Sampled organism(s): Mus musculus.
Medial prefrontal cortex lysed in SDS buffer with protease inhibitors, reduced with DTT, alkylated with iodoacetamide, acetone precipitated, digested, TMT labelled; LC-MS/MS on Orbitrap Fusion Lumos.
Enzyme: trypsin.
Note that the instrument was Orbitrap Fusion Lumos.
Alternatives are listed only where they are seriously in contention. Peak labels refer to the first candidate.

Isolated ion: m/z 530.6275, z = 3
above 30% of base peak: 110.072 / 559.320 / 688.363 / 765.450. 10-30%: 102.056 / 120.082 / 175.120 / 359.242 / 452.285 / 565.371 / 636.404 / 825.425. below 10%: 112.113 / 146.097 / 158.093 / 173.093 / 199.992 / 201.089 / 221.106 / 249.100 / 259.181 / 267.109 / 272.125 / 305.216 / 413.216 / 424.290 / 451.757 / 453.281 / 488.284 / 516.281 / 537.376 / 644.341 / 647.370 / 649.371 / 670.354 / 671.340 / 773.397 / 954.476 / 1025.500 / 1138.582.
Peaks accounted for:
175.120 y1+ +R
359.242 y3+ +AL
488.284 y4+ +E
559.320 y5+ +A
688.363 y6+ +E
825.425 y7+ +H
413.216 y7++
954.476 y8+ +E
1025.500 y9+ +A
1138.582 y10+ +L
452.285 b1+ +(tmtpro)-F
565.371 b2+ +L
636.404 b3+ +A
765.450 b4+ +E
451.757 b5++ +H
516.281 b6++ +E
158.093 y1-NH3+
670.354 y6-H2O+
671.340 y6-NH3+
424.290 a1+
537.376 a2+
173.093 int AE-CO
201.089 int AE
249.100 int EH-H2O
267.109 int EH
272.125 int AEA
102.056 immonium E
110.072 immonium H
120.082 immonium F
305.216 intact tag
Match: (tmtpro)-FLAEHEAEALR
How sure: 0.99
Mods: a TMTpro tag on the N-terminus; Molecular formula: C65[13C]7H113N17[15N]2O21; Calculated monoisotopic mass: 1588.8534 Da; Bonds covered: 9 of 10; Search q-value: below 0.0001; Protein: Nesprin-1 (Syne1, Q6ZWR6); Protein's organism: Mus musculus; Neutral mass: 1588.861 Da